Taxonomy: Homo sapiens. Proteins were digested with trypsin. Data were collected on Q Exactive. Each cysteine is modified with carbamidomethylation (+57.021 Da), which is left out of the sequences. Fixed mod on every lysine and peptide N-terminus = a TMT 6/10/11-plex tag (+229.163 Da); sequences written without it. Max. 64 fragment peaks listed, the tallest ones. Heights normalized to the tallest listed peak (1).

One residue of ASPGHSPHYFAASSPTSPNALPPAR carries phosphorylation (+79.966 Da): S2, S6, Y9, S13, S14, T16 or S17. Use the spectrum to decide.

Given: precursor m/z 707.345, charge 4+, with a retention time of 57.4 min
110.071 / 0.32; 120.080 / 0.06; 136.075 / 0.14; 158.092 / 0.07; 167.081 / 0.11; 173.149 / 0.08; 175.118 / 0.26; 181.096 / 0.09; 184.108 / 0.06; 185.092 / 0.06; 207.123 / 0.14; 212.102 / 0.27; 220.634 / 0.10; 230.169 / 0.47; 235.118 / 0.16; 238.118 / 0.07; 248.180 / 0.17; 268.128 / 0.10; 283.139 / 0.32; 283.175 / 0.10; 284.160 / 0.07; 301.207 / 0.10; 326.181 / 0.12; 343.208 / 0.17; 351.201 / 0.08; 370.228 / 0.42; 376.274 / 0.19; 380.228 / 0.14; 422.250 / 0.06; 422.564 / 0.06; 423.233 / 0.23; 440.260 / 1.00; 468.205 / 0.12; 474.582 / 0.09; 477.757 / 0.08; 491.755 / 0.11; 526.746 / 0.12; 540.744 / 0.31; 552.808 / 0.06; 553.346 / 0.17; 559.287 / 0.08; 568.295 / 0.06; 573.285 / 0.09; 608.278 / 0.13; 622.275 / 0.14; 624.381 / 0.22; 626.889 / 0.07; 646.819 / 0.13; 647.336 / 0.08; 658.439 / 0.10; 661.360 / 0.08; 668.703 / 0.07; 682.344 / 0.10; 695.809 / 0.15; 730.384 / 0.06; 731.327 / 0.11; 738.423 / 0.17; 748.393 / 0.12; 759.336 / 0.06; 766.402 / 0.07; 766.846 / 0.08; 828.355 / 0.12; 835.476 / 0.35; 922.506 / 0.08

Result: site S2, AS[Phospho]PGHSPHYFAASSPTSPNALPPAR. S2, not S6, is consistent with b2 at 468.205 and b5 at 759.336. A modification at S2 accounts for b2 at 468.205, b8++ at 540.744 and b5 at 759.336, whereas one at Y9 does not. b8++ at 540.744, b4 at 622.275 and b10++ at 695.809: consistent with S2, not with S13.

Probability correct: 0.99
Fragment annotation: 175.118: y1, 343.208: y3, 440.260: y4, 220.634: y4++, 553.346: y5, 624.381: y6, 738.423: y7, 835.476: y8, 922.506: y9, 301.207: b1, 468.205: b2, 622.275: b4, 759.336: b5, 540.744: b8++, 695.809: b10++, 731.327: b11++, 766.846: b12++, 158.092: y1-NH3, 326.181: y3-NH3, 422.250: y4-H2O, 423.233: y4-NH3, 370.228: b2-H3PO4, 661.360: b5-H3PO4, 748.393: b6-H3PO4, 828.355: b6-H2O, 491.755: b8-H3PO4++, 573.285: b9-H3PO4++, 646.819: b10-H3PO4++, 682.344: b11-H3PO4++, 167.081: internal SP-H2O, 184.108: internal PN-CO, 185.092: internal SP, 207.123: internal PH-CO, 212.102: internal PN, 235.118: internal PH, 283.139: internal PNA, 110.071: Imm-H, 120.080: Imm-F, 136.075: Imm-Y, 230.169: intact tag